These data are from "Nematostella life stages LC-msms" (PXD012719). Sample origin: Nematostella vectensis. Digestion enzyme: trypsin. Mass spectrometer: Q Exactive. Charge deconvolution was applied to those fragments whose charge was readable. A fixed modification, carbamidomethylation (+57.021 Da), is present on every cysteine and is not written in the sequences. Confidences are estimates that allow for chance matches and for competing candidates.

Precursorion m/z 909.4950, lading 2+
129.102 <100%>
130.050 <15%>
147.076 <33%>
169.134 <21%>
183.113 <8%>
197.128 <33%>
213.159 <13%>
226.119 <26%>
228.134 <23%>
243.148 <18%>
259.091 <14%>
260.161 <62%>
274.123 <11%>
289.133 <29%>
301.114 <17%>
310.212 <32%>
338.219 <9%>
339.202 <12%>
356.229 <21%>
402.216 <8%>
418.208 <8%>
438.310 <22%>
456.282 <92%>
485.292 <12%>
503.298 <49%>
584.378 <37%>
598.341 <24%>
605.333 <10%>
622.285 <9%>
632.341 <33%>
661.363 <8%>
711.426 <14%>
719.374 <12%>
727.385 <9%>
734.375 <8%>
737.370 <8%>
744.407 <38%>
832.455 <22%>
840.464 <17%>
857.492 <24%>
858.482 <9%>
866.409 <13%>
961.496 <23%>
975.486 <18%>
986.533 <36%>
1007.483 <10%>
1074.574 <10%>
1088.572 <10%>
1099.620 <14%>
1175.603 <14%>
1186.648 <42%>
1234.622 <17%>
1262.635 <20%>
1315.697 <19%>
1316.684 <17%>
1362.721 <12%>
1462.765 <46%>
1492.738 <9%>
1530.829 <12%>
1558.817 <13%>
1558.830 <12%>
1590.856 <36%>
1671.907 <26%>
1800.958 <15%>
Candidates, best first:
1. LNKFESLELCKPVLQ	99%
Modifications: only the fixed ones; Elemental formula: C82H136N20O24S; Cleavages seen: 12 of 14; Source protein: Clathrin heavy chain (NEMVEDRAFT_v1g163153, A7RVC0); Position in protein: 427-441; Organism: Nematostella vectensis; Specificity: one end was not made by the enzyme; Order not shown by the fragments: L1-N2, P12-V13
Peak assignments: 130.050 (y1-NH3), 147.076 (y1), 169.134 (internal-PV-CO), 197.128 (internal-PV), 213.159 (internal-VL), 228.134 (b2), 243.148 (internal-NK), 260.161 (y2), 274.123 (internal-LC), 289.133 (internal-CK), 310.212 (internal-PVL), 338.219 (b3-H2O), 339.202 (b3-NH3), 356.229 (b3), 402.216 (internal-LCK), 438.310 (internal-KPVL), 456.282 (y4), 485.292 (b4-H2O), 503.298 (b4), 584.378 (y5), 632.341 (b5), 719.374 (b6), 727.385 (y6-NH3), 744.407 (y6), 832.455 (b7), 840.464 (y7-NH3), 857.492 (y7), 961.496 (b8), 986.533 (y8), 1074.574 (b9), 1099.620 (y9), 1186.648 (y10), 1234.622 (b10), 1315.697 (y11), 1362.721 (b11), 1462.765 (y12), 1530.829 (a13), 1558.830 (b13), 1590.856 (y13), 1671.907 (b14)